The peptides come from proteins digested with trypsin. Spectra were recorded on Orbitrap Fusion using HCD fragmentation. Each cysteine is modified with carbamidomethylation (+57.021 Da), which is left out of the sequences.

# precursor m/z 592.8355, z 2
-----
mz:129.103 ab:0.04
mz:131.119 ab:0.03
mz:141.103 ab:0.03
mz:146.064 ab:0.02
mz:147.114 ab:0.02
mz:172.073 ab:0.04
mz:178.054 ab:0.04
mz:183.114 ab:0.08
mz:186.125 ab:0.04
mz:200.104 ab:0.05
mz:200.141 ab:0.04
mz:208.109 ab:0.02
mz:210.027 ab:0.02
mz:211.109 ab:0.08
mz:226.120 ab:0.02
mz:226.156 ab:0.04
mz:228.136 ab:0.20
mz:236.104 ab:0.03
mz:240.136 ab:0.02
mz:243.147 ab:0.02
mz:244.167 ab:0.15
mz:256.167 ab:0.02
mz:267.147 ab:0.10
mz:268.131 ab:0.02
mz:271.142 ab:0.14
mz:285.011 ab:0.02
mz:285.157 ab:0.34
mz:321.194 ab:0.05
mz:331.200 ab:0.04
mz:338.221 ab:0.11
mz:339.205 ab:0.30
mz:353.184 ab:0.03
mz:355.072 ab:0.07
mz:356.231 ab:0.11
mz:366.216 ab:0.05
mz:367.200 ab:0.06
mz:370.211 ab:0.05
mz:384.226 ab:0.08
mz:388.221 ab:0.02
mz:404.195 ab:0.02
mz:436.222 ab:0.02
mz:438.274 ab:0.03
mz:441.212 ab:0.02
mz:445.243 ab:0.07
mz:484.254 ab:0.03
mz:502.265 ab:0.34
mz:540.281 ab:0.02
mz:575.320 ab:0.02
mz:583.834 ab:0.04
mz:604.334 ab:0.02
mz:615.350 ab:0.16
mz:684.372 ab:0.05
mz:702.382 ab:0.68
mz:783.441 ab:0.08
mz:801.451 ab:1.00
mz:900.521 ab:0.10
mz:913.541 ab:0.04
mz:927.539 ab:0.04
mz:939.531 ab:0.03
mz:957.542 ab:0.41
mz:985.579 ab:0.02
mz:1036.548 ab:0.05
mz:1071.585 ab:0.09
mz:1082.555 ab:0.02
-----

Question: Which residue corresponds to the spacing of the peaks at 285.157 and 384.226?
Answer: With a residue mass of 99.068, valine (V) matches the gap of 99.069.

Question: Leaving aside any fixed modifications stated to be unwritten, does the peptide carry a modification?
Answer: No.

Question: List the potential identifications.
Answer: LNGVVSIGGGSPK
How sure: 99%

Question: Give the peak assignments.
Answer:
m/z 129.103: y1-H2O
m/z 147.114: y1
m/z 172.073: NG internal
m/z 200.141: a2
m/z 211.109: b2-NH3
m/z 226.156: y2-H2O
m/z 228.136: b2
m/z 244.167: y2
m/z 256.167: GVV internal
m/z 267.147: b3-H2O
m/z 268.131: b3-NH3
m/z 271.142: NGV internal
m/z 285.157: b3
m/z 331.200: y3
m/z 356.231: a4
m/z 366.216: b4-H2O
m/z 367.200: b4-NH3
m/z 370.211: y4-H2O
m/z 384.226: b4
m/z 388.221: y4
m/z 445.243: y5
m/z 484.254: y6-H2O
m/z 502.265: y6
m/z 583.834: precursor-H2O^2
m/z 615.350: y7
m/z 684.372: y8-H2O
m/z 702.382: y8
m/z 783.441: y9-H2O
m/z 801.451: y9
m/z 900.521: y10
m/z 939.531: y11-H2O
m/z 957.542: y11
m/z 1071.585: y12

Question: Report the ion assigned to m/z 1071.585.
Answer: The ion observed at m/z 1071.585 is y12. It represents the last 12 residues (NGVVSIGGGSPK), charge 1+.

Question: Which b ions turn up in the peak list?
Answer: b2, b3 and b4.